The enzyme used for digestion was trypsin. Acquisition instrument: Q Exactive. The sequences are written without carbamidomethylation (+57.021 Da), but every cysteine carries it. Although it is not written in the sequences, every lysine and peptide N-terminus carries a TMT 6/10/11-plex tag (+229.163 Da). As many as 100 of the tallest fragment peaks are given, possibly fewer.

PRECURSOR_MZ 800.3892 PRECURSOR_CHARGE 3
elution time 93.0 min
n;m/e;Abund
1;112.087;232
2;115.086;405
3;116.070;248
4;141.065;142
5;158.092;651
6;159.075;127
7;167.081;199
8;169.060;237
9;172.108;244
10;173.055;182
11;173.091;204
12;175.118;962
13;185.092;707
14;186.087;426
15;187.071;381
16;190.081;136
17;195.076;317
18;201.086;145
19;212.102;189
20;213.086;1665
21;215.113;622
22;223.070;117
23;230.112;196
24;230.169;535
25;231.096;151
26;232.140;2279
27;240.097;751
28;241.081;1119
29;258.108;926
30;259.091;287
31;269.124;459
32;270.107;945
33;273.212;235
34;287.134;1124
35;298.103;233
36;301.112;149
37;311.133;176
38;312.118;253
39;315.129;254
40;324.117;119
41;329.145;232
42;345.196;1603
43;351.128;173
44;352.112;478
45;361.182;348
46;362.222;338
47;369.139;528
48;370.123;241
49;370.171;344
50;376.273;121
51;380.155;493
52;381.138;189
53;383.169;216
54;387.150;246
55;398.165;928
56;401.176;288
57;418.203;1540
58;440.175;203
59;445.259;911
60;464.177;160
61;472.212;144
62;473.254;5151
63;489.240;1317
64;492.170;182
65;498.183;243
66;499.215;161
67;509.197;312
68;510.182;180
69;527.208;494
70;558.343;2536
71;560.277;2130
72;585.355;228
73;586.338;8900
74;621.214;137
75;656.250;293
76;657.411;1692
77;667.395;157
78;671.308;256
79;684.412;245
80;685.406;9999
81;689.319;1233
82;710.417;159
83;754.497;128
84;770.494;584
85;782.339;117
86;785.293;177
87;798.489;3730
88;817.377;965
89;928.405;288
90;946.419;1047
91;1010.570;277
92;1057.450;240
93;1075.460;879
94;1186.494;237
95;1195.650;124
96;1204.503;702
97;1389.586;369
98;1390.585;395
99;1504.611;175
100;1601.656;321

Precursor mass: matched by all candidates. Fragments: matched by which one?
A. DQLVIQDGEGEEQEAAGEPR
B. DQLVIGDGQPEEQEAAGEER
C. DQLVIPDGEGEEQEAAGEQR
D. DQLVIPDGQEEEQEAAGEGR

(D)
Tally of matched b and y ions: 7 for A, 7 for B, 12 for C and 21 for D.

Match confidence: secure, 99%
Annotated peaks:
175.118 y1 +R
232.140 y2 +G
361.182 y3 +E
418.203 y4 +G
489.240 y5 +A
560.277 y6 +A
689.319 y7 +E
817.377 y8 +Q
946.419 y9 +E
1075.460 y10 +E
1204.503 y11 +E
1389.586 y13 +GQ
1504.611 y14 +D
1601.656 y15 +P
345.196 b1 +D
473.254 b2 +Q
586.338 b3 +L
685.406 b4 +V
798.489 b5 +I
1010.570 b7 +PD
1195.650 b9 +GQ
158.092 y1-17
215.113 y2-17
401.176 y4-17
472.212 y5-17
671.308 y7-18
928.405 y9-18
1057.450 y10-18
1186.494 y11-18
667.395 b4-18
445.259 a2
558.343 a3
657.411 a4
770.494 a5
159.075 int(GE-28)
169.060 int(GE-18)
173.055 int(DG)
173.091 int(EA-28)
185.092 int(PD-28)
186.087 int(GQ)
187.071 int(GE)
201.086 int(EA)
213.086 int(PD)
230.112 int(QE-28)
231.096 int(EE-28)
240.097 int(QE-18)
241.081 int(EE-18)
258.108 int(QE)
259.091 int(EE)
270.107 int(PDG)
301.112 int(DGQ)
311.133 int(QEA-18)
315.129 int(GQE)
329.145 int(QEA)
369.139 int(QEE-18)
387.150 int(QEE)
398.165 int(PDGQ)
527.208 int(PDGQE)
656.250 int(PDGQEE)
112.087 imm(R-17)
230.169 whole tag
1390.585 y13 isotope